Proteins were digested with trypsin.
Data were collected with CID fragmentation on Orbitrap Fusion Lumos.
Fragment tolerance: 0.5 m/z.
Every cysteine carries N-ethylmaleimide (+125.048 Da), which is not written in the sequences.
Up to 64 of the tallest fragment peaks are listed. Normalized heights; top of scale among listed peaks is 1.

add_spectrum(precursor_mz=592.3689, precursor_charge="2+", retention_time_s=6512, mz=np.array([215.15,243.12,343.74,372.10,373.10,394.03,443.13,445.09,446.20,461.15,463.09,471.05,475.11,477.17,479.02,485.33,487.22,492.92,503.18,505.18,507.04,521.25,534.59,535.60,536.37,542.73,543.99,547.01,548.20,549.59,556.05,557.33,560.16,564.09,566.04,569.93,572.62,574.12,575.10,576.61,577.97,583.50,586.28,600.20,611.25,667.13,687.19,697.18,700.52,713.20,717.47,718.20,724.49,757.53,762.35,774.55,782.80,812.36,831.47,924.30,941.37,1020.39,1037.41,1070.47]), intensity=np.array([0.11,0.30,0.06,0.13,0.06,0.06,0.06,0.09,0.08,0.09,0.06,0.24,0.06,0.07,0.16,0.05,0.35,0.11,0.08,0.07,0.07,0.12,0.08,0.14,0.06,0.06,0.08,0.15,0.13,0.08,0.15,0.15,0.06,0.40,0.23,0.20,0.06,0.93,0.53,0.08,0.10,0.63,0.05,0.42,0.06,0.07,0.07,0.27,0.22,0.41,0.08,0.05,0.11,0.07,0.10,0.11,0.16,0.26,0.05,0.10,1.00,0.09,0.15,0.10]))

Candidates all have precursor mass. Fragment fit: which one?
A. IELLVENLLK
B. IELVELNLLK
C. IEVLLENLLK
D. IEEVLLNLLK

D, namely IEEVLLNLLK. Matched b and y ions: 10 for A, 11 for B, 10 for C and 14 for D.

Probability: 0.99
Fragment annotation:
941.37  y8
583.50  prec-H2O 2+
600.20  y5
713.20  y6
487.22  y4
243.12  b2
697.18  b6
812.36  y7
471.05  b4
566.04  b5-H2O
1037.41  b9
535.60  y9 2+
372.10  b3
924.30  b8
1070.47  y9
1020.39  b9-NH3
373.10  y3
443.13  a4